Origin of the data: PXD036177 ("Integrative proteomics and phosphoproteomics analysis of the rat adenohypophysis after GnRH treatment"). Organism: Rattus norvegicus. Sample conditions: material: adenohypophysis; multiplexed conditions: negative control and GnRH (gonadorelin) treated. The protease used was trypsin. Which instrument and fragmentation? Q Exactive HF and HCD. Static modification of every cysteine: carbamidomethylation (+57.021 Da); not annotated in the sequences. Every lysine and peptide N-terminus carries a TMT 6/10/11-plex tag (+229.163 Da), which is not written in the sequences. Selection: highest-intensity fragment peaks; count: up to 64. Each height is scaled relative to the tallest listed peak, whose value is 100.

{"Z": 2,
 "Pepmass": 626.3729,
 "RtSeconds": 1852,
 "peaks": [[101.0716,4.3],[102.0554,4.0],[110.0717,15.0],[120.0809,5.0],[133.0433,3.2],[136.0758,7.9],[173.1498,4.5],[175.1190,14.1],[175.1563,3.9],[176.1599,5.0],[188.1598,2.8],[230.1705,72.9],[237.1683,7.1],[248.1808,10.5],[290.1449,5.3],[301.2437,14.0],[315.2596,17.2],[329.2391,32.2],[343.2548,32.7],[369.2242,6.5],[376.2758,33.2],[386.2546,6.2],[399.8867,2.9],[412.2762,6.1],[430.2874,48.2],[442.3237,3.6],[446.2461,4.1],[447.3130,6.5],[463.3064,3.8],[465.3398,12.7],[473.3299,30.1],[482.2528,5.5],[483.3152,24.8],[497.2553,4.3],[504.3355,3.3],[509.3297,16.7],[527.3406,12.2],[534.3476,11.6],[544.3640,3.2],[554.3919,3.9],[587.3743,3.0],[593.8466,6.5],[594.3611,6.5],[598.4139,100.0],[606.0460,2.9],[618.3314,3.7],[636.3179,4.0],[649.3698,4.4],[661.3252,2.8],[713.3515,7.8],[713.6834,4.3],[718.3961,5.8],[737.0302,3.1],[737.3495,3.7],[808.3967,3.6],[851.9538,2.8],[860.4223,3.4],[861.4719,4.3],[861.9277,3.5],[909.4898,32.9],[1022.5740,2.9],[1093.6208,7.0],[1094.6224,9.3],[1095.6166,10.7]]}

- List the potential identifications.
  LPYDASK
ID confidence: confident, 98%
Next best: none

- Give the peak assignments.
  136.0758 immonium Y | 230.1705 intact tag | 315.2596 a1 | 343.2548 b1 | 376.2758 y1 | 446.2461 y6-18^2+ | 463.3064 y2 | 534.3476 y3 | 649.3698 y4 | 718.3961 b4 | 909.4898 y6

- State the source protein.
  Vascular endothelial growth factor receptor 1 (Flt1, P53767), residues 813 to 819 (other genes whose proteins hold it: 1).

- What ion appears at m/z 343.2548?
  It is b1 at m/z 343.2548: the first residue (L), charge 1+.